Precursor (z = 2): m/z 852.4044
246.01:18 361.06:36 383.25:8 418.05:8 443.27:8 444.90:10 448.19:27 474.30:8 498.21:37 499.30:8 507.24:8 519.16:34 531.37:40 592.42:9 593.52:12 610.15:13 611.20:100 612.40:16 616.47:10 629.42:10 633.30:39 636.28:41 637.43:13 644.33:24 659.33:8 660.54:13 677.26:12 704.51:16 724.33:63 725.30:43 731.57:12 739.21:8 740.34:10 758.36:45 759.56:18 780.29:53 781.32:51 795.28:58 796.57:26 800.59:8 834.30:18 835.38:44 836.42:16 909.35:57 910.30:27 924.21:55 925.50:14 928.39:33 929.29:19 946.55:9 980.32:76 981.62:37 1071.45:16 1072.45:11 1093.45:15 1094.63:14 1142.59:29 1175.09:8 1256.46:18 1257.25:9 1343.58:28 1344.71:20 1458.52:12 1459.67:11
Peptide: (-17.03)-QQEELLAEFNASDAR
Probability: 0.99
Could also be: none found
Mods: cyclisation to pyroglutamate on the N-terminus
Elemental formula: C72H110N20O28
Calculated monoisotopic mass: 1702.7798 Da
Share of listed intensity explained: 50%
Bond coverage: 10 of 14
Organism: Escherichia coli
Observed mass: 1702.794 Da
What each peak is:
246.01 → y2+
361.06 → y3+
448.19 → y4+
498.21 → b4+
499.30 → b4+ M+1
519.16 → y5+
611.20 → b5+
612.40 → b5+ M+1
633.30 → y6+
659.33 → y12-H2O++
724.33 → b6+
780.29 → y7+
795.28 → b7+
909.35 → y8+
910.30 → y8+ M+1
980.32 → y9+
1071.45 → b9+
1072.45 → b9+ M+1
1093.45 → y10+
1256.46 → b11+
1343.58 → b12+
1344.71 → b12+ M+1
1458.52 → b13+
1459.67 → b13+ M+1

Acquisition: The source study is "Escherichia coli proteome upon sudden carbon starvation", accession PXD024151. The sample was obtained from Escherichia coli. Sample details: material: cells. Protein cleavage by trypsin. Run on LTQ Orbitrap Elite, fragmented with CID. The fragment scans are low resolution (about ±0.5 m/z).